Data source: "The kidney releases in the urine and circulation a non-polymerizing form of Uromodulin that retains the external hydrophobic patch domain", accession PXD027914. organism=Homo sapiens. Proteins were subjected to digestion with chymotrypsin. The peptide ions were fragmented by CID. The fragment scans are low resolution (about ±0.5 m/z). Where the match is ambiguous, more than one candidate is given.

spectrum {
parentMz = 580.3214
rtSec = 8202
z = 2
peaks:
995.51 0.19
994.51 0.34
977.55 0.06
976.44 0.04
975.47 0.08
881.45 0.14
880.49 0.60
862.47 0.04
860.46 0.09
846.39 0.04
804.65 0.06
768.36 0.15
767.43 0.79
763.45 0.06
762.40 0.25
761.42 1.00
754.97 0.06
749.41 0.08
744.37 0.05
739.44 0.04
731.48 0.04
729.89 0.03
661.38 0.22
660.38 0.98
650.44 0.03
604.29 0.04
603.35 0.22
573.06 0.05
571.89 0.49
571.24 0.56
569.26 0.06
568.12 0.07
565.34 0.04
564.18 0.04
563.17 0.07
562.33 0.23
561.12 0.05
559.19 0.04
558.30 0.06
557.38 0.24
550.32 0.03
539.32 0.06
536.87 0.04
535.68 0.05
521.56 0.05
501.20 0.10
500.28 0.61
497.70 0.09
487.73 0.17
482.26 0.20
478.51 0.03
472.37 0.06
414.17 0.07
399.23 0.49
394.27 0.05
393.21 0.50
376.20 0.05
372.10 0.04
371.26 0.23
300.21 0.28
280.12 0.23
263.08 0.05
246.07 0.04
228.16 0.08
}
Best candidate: ALN[+0.9840]VTGPILNF (90%)
PTMs: deamidation on N3
Formula: C54H86N12O16
Mass error: -0.2 ppm
Matched intensity: 80%
Bonds covered: 8 of 10
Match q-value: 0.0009
Source protein: Aminopeptidase N (ANPEP, P15144)
Residues: 317-327
Observed mass: 1158.628 Da
Fragment annotation: 263.08 y2-NH3, 280.12 y2, 300.21 b3, 371.26 a4, 376.20 y3-NH3, 393.21 y3, 394.27 y3 isotope, 399.23 b4, 482.26 b5-H2O, 500.28 b5, 501.20 b5 isotope, 539.32 b6-H2O, 557.38 b6, 558.30 b6 isotope, 571.24 precursor-H2O++, 603.35 y5, 604.29 y5 isotope, 660.38 y6, 661.38 y6 isotope, 739.44 a8, 744.37 y7-NH3, 749.41 b8-H2O, 761.42 y7, 762.40 y7 isotope, 767.43 b8, 768.36 b8 isotope, 860.46 y8, 862.47 b9-H2O, 880.49 b9, 881.45 b9 isotope, 975.47 y9, 977.55 b10-NH3, 994.51 b10, 995.51 b10 isotope